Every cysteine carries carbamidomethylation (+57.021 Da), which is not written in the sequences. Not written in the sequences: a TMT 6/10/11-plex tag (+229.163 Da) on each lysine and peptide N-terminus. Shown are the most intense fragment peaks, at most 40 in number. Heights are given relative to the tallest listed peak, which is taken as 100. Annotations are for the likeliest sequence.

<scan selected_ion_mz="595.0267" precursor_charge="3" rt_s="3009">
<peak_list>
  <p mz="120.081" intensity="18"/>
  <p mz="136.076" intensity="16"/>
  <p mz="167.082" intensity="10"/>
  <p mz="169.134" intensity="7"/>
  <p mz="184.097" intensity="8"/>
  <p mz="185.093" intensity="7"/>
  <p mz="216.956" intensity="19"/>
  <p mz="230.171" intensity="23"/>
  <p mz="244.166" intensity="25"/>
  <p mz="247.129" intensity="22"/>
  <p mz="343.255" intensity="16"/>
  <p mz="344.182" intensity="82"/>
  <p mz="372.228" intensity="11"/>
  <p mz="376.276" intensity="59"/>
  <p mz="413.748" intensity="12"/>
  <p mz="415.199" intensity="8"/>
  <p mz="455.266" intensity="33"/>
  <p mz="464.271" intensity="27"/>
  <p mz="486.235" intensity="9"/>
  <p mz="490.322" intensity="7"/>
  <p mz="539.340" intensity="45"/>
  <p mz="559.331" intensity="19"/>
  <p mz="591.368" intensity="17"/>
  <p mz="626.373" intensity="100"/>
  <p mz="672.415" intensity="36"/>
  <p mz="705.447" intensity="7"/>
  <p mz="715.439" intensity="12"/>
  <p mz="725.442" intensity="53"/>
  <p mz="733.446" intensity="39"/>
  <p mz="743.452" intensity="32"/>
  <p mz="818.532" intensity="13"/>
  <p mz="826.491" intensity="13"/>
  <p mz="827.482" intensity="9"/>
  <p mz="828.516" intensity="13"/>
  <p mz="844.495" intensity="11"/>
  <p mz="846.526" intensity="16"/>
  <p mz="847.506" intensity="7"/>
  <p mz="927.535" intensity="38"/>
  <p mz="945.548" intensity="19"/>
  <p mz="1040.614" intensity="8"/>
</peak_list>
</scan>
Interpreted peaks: immonium Y = 136.076, whole tag = 230.171, b1 = 343.255, y1 = 376.276, y2 = 539.340, b3 = 559.331, y3 = 626.373, b4 = 672.415, y4 = 725.442, b5 = 743.452, b6-H2O = 826.491, b6 = 844.495, b7-H2O = 927.535, b7 = 945.548, y7 = 1040.614
Best hit: LESIATTLVSYK
Chance of being right: 0.99
PTMs: only the fixed ones
Calculated monoisotopic mass: 1782.0544 Da
Explained intensity: 53%
Bond coverage: 10 of 11
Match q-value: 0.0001
Organism: Rattus norvegicus
Order not shown by the fragments: E2-S3

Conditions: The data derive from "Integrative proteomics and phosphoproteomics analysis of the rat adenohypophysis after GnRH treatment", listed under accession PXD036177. Sample source (organism): Rattus norvegicus. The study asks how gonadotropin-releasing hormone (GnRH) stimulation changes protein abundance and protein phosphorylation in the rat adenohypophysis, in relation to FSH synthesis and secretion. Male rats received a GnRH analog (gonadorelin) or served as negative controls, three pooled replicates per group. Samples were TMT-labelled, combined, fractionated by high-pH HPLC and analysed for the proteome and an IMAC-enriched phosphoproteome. Sample conditions: material: adenohypophysis; multiplexed conditions: negative control and GnRH (gonadorelin) treated. The digest was prepared with trypsin. Spectra were recorded on Q Exactive HF using HCD fragmentation.